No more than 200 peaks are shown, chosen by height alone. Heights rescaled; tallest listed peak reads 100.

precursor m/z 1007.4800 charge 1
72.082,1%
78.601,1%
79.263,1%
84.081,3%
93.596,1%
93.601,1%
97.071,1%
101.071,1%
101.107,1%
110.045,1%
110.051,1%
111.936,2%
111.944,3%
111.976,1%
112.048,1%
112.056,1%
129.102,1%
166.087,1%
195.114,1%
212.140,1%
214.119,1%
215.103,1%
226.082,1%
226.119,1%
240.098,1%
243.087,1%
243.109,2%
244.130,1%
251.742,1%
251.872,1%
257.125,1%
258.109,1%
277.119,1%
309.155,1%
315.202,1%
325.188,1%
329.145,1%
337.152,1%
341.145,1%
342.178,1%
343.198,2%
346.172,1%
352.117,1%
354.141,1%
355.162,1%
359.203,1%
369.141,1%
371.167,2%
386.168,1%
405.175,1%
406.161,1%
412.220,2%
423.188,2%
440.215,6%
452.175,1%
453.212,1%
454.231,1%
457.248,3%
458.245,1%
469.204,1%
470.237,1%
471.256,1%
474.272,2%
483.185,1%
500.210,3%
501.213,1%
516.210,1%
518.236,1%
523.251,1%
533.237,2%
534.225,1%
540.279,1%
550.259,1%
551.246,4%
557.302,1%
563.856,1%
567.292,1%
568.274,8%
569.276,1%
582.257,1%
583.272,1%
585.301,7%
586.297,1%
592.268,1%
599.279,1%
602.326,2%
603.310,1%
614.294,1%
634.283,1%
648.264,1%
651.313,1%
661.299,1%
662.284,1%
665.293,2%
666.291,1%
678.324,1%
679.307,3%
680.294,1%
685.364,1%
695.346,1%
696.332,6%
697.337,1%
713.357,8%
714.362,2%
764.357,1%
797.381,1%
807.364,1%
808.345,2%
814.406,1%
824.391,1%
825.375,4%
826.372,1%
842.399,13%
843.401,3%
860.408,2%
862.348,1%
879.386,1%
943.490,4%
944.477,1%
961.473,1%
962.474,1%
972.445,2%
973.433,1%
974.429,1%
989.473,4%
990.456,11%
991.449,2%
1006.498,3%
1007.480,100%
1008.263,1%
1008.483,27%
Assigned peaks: 72.082 Imm-V; 84.081 Imm-K-NH3; 101.071 Imm-Q; 101.107 a1; 166.087 y1; 214.119 int(VN); 215.103 int(DV); 240.098 int(QE-H2O); 243.109 int(NQ); 244.130 b2; 257.125 int(QQ); 258.109 int(QE); 277.119 y2-H2O; 315.202 a3; 329.145 int(DVN); 342.178 int(VNQ); 343.198 b3; 371.167 int(NQQ); 386.168 int(QQE); 405.175 y3-H2O; 423.188 y3; 440.215 b4-NH3; 457.248 b4; 470.237 int(VNQQ); 500.210 int(NQQE); 501.213 int(NQQE) M+1; 533.237 y4-H2O; 534.225 y4-NH3; 551.246 y4; 557.302 a5; 567.292 b5-H2O; 568.274 b5-NH3; 569.276 b5-NH3 M+1; 585.301 b5; 648.264 y5-NH3; 665.293 y5; 666.291 y5 M+1; 685.364 a6; 695.346 b6-H2O; 696.332 b6-NH3; 697.337 b6-NH3 M+1; 713.357 b6; 714.362 b6 M+1; 764.357 y6; 814.406 a7; 824.391 b7-H2O; 825.375 b7-NH3; 826.372 b7-NH3 M+1; 842.399 b7; 843.401 b7 M+1; 862.348 y7-NH3; 879.386 y7; 989.473 precursor-H2O; 990.456 precursor-NH3; 1007.480 precursor; 1008.483 precursor M+1
Putative IDs: {"KDVNQQEF": "99%"}
Mass error: +0.7 ppm
Explained intensity: 81%
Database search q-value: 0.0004
Source protein: Small ribosomal subunit protein eS19 (RPS19, P39019)
Position in protein: 7-14
Protein's organism: Homo sapiens

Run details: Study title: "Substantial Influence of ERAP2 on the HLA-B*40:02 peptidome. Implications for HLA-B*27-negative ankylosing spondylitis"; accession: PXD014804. Species of origin: Homo sapiens. There was no protease digestion in this experiment. Acquisition: HCD on Q Exactive.